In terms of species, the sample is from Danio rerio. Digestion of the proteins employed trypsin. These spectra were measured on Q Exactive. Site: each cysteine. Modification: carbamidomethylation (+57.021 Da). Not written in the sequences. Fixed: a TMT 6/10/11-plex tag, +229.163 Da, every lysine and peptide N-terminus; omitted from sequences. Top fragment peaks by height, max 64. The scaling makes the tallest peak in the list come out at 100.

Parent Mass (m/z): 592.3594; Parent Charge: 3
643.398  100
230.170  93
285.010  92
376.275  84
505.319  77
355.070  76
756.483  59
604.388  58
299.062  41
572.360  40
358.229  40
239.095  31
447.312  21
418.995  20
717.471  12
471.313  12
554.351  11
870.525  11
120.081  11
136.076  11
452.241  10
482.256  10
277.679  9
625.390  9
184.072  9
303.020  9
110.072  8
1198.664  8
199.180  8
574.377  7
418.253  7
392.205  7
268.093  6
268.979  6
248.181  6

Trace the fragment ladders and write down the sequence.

A precursor at m/z 592.3594 with charge 3+ means a neutral mass of 1774.056 Da.

Beginning at water plus a proton (19.018), read the y ions from the C-terminus:
y1 376.275: +357.257 = K(+229.16)
y2 505.319: +129.044 = E
y3 604.388: +99.069 = V
y4 717.471: +113.083 = L/I
What is left from the last y ion to MH+: 1057.59 = a gap of unknown composition

b ladder, read from the N-terminal end, beginning with a proton (1.007):
b1 358.229: +357.222 = Q with the terminal +229.16
b2 471.313: +113.084 = L/I
b3 572.360: +101.047 = T
b4 643.398: +71.038 = A
b5 756.483: +113.085 = L/I
b6 870.525: +114.042 = N

Across the two ladders, b 870.525 to the complement of y 717.471: 188.07 = a gap that may be G + M, or S + T (this step gives no order)

These steps get as far as QLTALN[gap 188.07]LVEK, leaving the gaps open. I and L are not distinguished.

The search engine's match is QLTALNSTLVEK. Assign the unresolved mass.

Gap 188.07 -> ST (188.080)
The peptide's calculated mass is 1774.061 Da.

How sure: 99%
Peak annotations: 376.275 y1, 505.319 y2, 604.388 y3, 717.471 y4, 358.229 b1, 471.313 b2, 572.360 b3, 643.398 b4, 756.483 b5, 870.525 b6, 554.351 b3-H2O, 625.390 b4-H2O, 230.170 tag ion